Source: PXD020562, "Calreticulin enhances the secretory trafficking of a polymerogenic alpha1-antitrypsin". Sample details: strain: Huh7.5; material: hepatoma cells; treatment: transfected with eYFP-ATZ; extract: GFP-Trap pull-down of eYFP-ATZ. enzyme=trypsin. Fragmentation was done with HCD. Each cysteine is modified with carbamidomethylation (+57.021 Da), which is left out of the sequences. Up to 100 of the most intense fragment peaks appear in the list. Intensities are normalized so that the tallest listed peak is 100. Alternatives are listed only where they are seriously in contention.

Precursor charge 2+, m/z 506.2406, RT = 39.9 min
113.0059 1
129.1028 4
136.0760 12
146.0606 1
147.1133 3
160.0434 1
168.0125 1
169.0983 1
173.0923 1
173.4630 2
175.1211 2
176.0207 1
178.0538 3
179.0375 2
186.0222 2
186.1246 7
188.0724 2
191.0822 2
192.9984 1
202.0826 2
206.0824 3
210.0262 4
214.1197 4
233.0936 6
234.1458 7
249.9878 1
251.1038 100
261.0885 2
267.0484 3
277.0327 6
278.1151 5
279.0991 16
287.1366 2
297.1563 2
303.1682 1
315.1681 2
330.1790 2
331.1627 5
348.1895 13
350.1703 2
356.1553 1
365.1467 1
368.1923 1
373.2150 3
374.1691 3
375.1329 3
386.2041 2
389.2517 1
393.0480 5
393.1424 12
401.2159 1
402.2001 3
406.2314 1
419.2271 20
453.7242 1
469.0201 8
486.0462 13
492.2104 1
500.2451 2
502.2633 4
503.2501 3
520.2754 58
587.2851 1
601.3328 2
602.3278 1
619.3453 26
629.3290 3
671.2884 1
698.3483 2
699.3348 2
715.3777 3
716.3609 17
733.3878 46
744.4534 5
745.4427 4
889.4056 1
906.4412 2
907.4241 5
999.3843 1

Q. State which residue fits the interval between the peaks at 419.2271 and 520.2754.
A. For a gap of 101.0483, the match is threonine (T), with residue mass 101.0477.

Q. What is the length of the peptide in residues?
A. 9 residues in total.

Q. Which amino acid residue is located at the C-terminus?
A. K (lysine).

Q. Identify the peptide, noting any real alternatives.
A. DYNVTANSK
Conf.: 99%

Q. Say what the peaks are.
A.
y1-H2O: 129.10
immonium Y: 136.08
y1: 147.11
TA internal: 173.09
NV-CO internal: 186.12
NS internal: 202.08
NV internal: 214.12
y2: 234.15
a2: 251.10
b2-H2O: 261.09
YN internal: 278.12
b2: 279.10
TAN internal: 287.14
NVT-H2O internal: 297.16
NVT internal: 315.17
y3-H2O: 330.18
y3-NH3: 331.16
y3: 348.19
a3: 365.15
TANS internal: 374.17
b3-H2O: 375.13
NVTA internal: 386.20
b3: 393.14
y4-H2O: 401.22
y4-NH3: 402.20
y4: 419.23
b4: 492.21
y5-H2O: 502.26
y5-NH3: 503.25
y5: 520.28
y6-H2O: 601.33
y6: 619.35
y7-H2O: 715.38
y7-NH3: 716.36
y7: 733.39

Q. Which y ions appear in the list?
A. y1, y2, y3, y4, y5, y6 and y7.